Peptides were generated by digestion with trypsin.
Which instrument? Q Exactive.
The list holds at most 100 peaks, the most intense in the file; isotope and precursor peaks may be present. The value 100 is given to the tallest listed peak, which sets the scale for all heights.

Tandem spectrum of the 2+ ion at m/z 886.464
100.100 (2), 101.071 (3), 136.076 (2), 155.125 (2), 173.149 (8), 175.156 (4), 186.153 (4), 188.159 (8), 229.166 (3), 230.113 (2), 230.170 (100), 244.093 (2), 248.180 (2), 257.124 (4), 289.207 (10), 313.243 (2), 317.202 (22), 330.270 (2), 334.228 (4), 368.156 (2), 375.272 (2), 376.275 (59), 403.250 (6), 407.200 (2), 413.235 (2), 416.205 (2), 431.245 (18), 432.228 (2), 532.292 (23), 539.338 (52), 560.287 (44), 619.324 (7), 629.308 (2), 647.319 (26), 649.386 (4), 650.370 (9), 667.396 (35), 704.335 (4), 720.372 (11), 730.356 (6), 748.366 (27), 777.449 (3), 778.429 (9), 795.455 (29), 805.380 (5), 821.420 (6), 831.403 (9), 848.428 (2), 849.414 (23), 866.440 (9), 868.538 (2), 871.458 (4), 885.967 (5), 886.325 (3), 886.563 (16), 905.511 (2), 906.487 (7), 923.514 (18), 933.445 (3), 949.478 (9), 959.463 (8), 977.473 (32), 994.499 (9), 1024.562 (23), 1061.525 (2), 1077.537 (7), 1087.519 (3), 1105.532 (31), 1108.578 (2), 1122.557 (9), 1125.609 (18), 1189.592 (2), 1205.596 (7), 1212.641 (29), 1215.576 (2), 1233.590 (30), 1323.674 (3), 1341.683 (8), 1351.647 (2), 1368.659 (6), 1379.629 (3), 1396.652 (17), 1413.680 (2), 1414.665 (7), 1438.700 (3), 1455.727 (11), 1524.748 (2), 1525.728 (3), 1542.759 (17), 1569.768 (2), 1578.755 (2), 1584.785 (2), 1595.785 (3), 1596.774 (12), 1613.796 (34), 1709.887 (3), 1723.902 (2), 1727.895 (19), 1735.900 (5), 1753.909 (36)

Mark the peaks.
intact tag 230.17; y1 376.28; y2 539.34; b3 560.29; y3 667.40; b7 977.47; b8 1105.53; b9 1233.59; y8 1212.64; y4 795.46; b5 748.37; b4 647.32; y6 1024.56; a3 532.29; b6 849.41; b1 317.20; b2 431.25; y5 923.51; y7 1125.61; b10 1396.65; y10 1455.73; a5 720.37; a1 289.21; a7 949.48; y3-NH3 650.37; y4-NH3 778.43; b6-H2O 831.40; b7-H2O 959.46; y9 1341.68; a8 1077.54; a4 619.32; y5-NH3 906.49; a9 1205.60; a6 821.42; b5-H2O 730.36; a2 403.25; a10 1368.66; internal-QQ 257.12; y3-H2O 649.39; y9-H2O 1323.67; immonium Q 101.07; y4-H2O 777.45; y10-NH3 1438.70; b10-NH3 1379.63; b8-H2O 1087.52; b9-H2O 1215.58; internal-TQ 230.11; immonium Y 136.08; b2-H2O 413.24; b4-H2O 629.31; y7-NH3 1108.58; internal-NE 244.09

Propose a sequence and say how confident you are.
[TMT6plex]-SNESTTQQQYK[TMT6plex]
P(correct): 0.99
Other candidates: none

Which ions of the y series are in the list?
y1, y2, y3, y4, y5, y6, y7, y8, y9 and y10.